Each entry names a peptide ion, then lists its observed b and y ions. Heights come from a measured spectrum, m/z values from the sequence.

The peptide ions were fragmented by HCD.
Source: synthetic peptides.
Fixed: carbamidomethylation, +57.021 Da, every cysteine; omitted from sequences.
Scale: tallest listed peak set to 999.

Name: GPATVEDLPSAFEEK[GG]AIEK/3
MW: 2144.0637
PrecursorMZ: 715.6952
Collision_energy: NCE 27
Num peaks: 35
147.113 100 y_1
155.081 370 b_2
226.119 260 b_3
276.155 150 y_2
327.166 190 b_4
389.239 100 y_3
416.232 20 y_6++
426.235 100 b_5
460.277 160 y_4
480.753 30 y_7++
554.288 150 y_8++
555.277 50 b_6
589.806 40 y_9++
633.322 20 y_10++
670.304 90 b_7
681.849 999 y_11++
702.414 180 y_5
738.391 190 y_12++
783.388 210 b_8
795.904 80 y_13++
831.457 300 y_6
860.425 290 y_14++
909.960 210 y_15++
960.500 549 y_7
967.473 40 b_10
996.002 110 y_17++
1038.510 130 b_11
1107.568 320 y_8
1178.605 110 y_9
1185.579 30 b_12
1265.637 140 y_10
1362.690 599 y_11
1475.774 20 y_12
1590.801 20 y_13
1719.844 10 y_14

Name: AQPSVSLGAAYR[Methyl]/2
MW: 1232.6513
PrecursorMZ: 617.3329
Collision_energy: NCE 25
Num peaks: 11
200.103 230 b_2
423.235 20 y_3
494.272 20 y_4
517.785 999 y_10++
551.294 130 y_5
664.378 50 y_6
683.372 10 b_7
751.410 160 y_7
850.478 60 y_8
937.510 40 y_9
1034.563 569 y_10

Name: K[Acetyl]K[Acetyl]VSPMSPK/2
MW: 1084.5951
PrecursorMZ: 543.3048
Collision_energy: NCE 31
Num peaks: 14
147.113 190 y_1
244.166 549 y_2
331.198 230 y_3
341.218 549 b_2
440.287 260 b_3
462.238 20 y_4
527.319 150 b_4
559.291 350 y_5
624.372 10 b_5
646.323 559 y_6
745.391 999 y_7
755.412 60 b_6
842.444 100 b_7
915.497 290 y_8

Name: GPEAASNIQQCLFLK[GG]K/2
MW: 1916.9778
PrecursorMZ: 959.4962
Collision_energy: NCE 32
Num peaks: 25
147.113 120 y_1
155.081 400 b_2
284.124 629 b_3
355.161 390 b_4
389.251 999 y_2
426.198 250 b_5
502.335 609 y_3
513.230 160 b_6
627.273 120 b_7
649.403 579 y_4
740.357 160 b_8
762.487 250 y_5
868.416 50 b_9
922.518 519 y_6
930.985 50 y_15++
996.474 60 b_10
1050.576 370 y_7
1156.505 80 b_11
1178.635 709 y_8
1269.589 50 b_12
1291.719 400 y_9
1405.762 420 y_10
1492.794 739 y_11
1563.831 390 y_12
1634.868 120 y_13

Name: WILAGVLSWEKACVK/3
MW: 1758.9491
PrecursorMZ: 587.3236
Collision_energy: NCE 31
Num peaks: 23
147.113 140 y_1
246.181 60 y_2
300.171 370 b_2
406.212 80 y_3
413.255 50 b_3
460.737 40 y_7++
477.249 110 y_4
504.253 120 y_8++
560.795 220 y_9++
605.344 150 y_5
610.329 70 y_10++
638.840 400 y_11++
640.382 10 b_6
674.358 549 y_12++
730.900 999 y_13++
734.387 170 y_6
787.442 190 y_14++
807.429 20 b_14++
920.466 160 y_7
1007.498 420 y_8
1120.582 280 y_9
1276.672 50 y_11
1347.709 30 y_12

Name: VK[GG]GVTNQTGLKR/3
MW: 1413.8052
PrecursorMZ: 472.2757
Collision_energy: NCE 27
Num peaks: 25
175.119 70 y_1
237.163 30 y_4++
287.687 60 y_5++
303.214 30 y_2
342.214 100 b_2
351.716 30 y_6++
357.201 60 b_6++
399.235 50 b_3
408.738 50 y_7++
416.298 30 y_3
421.230 40 b_7++
459.262 190 y_8++
471.754 30 b_8++
473.319 380 y_4
498.303 90 b_4
508.796 40 y_9++
537.307 999 y_10++
574.367 370 y_5
599.351 90 b_5
658.376 320 y_11++
702.426 90 y_6
713.394 80 b_6
816.469 40 y_7
841.453 30 b_7
917.516 50 y_8

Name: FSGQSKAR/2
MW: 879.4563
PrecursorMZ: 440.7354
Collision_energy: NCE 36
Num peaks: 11
175.119 549 y_1
235.108 160 b_2
246.156 200 y_2
295.174 40 y_5++
323.685 190 y_6++
367.201 340 y_7++
374.251 150 y_3
461.283 699 y_4
589.342 250 y_5
646.363 939 y_6
733.395 999 y_7

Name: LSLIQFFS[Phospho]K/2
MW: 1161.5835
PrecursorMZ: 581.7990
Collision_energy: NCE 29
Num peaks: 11
147.113 120 y_1
201.123 999 b_2
314.111 90 y_2
314.207 430 b_3
427.292 110 b_4
461.180 70 y_3
608.248 340 y_4
736.307 130 y_5
849.391 649 y_6
962.475 579 y_7
1049.507 490 y_8

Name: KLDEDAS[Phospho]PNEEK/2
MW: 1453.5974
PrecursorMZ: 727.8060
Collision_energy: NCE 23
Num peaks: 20
147.113 190 y_1
242.186 170 b_2
276.155 360 y_2
357.213 260 b_3
405.198 80 y_3
486.256 130 b_4
601.283 420 b_5
616.294 999 y_5
663.758 70 y_11++
672.320 240 b_6
783.292 220 y_6
839.318 150 b_7
854.329 330 y_7
969.356 160 y_8
1050.414 70 b_9
1098.399 160 y_9
1179.457 290 b_10
1213.426 280 y_10
1308.499 190 b_11
1326.510 210 y_11

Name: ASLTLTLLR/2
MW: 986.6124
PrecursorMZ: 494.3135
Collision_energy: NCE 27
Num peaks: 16
159.076 140 b_2
175.119 60 y_1
272.160 50 b_3
288.203 70 y_2
308.213 10 y_5++
358.737 20 y_6++
373.208 140 b_4
401.287 120 y_3
415.279 80 y_7++
458.795 10 y_8++
486.292 20 b_5
502.335 589 y_4
615.419 629 y_5
716.466 999 y_6
829.551 260 y_7
916.583 40 y_8